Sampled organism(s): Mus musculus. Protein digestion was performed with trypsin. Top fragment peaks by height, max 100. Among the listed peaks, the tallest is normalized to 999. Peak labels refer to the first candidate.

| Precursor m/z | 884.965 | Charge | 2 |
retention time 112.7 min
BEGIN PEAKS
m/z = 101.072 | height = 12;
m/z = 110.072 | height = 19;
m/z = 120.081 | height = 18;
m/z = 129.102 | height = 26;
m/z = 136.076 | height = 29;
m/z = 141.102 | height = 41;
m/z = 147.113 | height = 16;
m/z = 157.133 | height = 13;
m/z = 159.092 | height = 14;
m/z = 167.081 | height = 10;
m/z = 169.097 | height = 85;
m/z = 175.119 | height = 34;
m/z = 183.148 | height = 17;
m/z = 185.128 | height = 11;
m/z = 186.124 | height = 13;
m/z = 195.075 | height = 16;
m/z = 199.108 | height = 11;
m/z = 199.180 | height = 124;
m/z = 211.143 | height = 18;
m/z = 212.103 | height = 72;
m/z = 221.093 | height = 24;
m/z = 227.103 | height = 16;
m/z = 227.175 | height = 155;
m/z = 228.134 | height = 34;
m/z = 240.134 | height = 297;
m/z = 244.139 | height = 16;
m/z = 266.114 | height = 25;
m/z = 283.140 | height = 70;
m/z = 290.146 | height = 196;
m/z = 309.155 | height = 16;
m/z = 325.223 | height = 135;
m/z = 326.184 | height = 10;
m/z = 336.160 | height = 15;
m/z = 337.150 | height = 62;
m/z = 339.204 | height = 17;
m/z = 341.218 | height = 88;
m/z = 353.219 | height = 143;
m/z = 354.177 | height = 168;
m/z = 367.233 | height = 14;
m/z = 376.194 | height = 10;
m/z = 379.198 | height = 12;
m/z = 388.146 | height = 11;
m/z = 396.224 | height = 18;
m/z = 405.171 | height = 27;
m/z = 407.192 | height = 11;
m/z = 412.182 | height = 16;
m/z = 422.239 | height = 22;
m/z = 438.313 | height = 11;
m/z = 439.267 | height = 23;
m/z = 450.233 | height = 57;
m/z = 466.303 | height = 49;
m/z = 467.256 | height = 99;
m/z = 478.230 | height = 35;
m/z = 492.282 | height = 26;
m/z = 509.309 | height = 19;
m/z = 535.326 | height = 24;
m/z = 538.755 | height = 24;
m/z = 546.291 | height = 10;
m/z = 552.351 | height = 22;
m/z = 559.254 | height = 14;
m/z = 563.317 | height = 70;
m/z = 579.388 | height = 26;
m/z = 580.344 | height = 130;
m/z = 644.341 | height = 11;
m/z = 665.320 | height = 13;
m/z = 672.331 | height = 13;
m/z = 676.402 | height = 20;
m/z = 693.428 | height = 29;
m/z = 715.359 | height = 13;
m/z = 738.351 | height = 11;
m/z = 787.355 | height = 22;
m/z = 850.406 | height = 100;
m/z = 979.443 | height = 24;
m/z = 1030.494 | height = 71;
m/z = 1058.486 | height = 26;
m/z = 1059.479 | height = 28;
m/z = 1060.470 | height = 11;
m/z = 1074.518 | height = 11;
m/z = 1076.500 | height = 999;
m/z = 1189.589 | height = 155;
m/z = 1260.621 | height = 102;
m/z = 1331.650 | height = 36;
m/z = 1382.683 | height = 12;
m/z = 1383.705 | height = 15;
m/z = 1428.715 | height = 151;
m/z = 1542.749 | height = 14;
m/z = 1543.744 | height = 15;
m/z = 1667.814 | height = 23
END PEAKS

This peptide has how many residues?
It has 16 residues.

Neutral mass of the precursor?
It comes to 1767.915 Da, via (m/z − 1.00728) × 2.

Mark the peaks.
175.119 y1 +R; 290.146 y2 +S[+27.9949]; 405.171 y3 +D; 665.320 y5 +FI; 850.406 y7 +GQ; 979.443 y8 +E; 1076.500 y9 +P; 538.755 y9^2; 1189.589 y10 +I; 1260.621 y11 +A; 1331.650 y12 +A; 1428.715 y13 +P; 1542.749 y14 +N; 227.175 b2 +IL; 341.218 b3 +N; 509.309 b5 +PA; 580.344 b6 +A; 693.428 b7 +I; 388.146 y3-NH3; 1058.486 y9-H2O; 1059.479 y9-NH3; 492.282 b5-NH3; 563.317 b6-NH3; 676.402 b7-NH3; 199.180 a2; 552.351 a6; 141.102 internal PA-CO; 157.133 internal AI-CO; 169.097 internal PA; 183.148 internal IP-CO; 185.128 internal AI; 199.108 internal PE-CO; 211.143 internal IP; 212.103 internal NP; 227.103 internal PE; 228.134 internal LN; 240.134 internal PAA; 283.140 internal NPA; 353.219 internal PAAI; 354.177 internal NPAA; 396.224 internal LNPA; 412.182 internal PEGQ; 559.254 internal PEGQF; 672.331 internal PEGQFI; 101.072 imm. Q; 120.081 imm. F; 1543.744 y14 13C

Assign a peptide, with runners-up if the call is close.
1) ILNPAAIPEGQFIDS[+27.9949]R (90%)

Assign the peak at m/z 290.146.
m/z 290.146 corresponds to y2, i.e. the last 2 residues (SR), charge 1+.

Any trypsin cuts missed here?
None.

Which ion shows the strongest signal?
The peak at m/z 1076.500 is y9: the last 9 residues (PEGQFIDSR), charge 1+.

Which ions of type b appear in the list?
b2, b3, b5, b6 and b7.